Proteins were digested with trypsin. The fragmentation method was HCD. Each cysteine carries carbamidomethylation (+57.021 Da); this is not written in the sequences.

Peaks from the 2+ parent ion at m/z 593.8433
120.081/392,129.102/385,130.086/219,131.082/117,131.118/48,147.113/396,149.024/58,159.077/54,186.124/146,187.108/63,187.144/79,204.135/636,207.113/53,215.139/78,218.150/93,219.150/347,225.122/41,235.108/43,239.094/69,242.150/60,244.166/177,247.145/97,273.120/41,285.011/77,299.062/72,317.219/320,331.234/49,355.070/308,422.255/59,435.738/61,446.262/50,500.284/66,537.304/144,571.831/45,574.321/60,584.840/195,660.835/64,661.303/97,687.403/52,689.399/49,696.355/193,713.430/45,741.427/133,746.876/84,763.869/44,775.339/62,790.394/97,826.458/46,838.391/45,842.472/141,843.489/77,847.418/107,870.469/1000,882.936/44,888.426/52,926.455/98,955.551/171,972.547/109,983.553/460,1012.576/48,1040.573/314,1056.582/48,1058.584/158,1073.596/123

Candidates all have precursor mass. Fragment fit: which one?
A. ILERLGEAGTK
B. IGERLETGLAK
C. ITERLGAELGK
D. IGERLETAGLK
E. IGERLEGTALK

ITERLGAELGK (C). Looking at matched b and y ions, we get 4 for A, 6 for B, 17 for C, 7 for D and 5 for E.

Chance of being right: 99%
Fragment ions:
y1-H2O: 129.102
y1-NH3: 130.086
y1: 147.113
y2-H2O: 186.124
y2-NH3: 187.108
a2: 187.144
y2: 204.135
b2: 215.139
internal LGA: 242.150
y3: 317.219
y8 2+: 422.255
b8 2+: 435.738
y4: 446.262
b4: 500.284
y10 2+: 537.304
y6: 574.321
p-H2O 2+: 584.840
y7: 687.403
a7: 713.430
b7: 741.427
a8: 842.472
b8: 870.469
y9: 972.547
b9: 983.553
a10: 1012.576
b10: 1040.573
y10: 1073.596